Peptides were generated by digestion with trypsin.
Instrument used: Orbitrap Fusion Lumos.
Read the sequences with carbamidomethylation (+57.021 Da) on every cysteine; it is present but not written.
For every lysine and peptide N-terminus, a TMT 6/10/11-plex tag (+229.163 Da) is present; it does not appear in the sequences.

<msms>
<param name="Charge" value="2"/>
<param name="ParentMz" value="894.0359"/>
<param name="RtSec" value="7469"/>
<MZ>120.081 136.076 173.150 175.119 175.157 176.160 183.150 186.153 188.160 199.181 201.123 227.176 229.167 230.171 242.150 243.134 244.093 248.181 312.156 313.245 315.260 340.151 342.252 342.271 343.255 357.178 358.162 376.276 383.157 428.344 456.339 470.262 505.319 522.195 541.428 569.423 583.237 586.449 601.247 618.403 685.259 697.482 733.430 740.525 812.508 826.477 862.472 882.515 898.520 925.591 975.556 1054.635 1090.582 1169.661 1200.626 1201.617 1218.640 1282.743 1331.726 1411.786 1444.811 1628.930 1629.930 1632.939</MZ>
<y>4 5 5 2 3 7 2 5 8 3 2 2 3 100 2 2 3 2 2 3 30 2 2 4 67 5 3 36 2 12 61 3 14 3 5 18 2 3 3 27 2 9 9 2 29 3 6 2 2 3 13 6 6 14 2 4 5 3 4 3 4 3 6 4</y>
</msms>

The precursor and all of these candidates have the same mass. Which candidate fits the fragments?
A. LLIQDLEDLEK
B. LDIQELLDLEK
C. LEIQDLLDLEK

Answer: A, LLIQDLEDLEK. Match counts for b and y ions: 20 for A, 10 for B and 10 for C.

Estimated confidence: very strong
Peak identities:
ion	m/z
internal-LI-28	199.181
internal-LI	227.176
whole tag	230.171
internal-IQ	242.150
internal-LE	243.134
internal-QD	244.093
a1	315.260
internal-DLE-18	340.151
b1	343.255
internal-IQD	357.178
internal-DLE	358.162
y1	376.276
a2	428.344
b2	456.339
internal-LIQD	470.262
y2	505.319
a3	541.428
b3	569.423
y3	618.403
b4	697.482
y4	733.430
b5	812.508
y5	862.472
b6	925.591
y6	975.556
b7	1054.635
y7	1090.582
b8	1169.661
y8-18	1200.626
y8-17	1201.617
y8	1218.640
b9	1282.743
y9	1331.726
b10	1411.786
y10	1444.811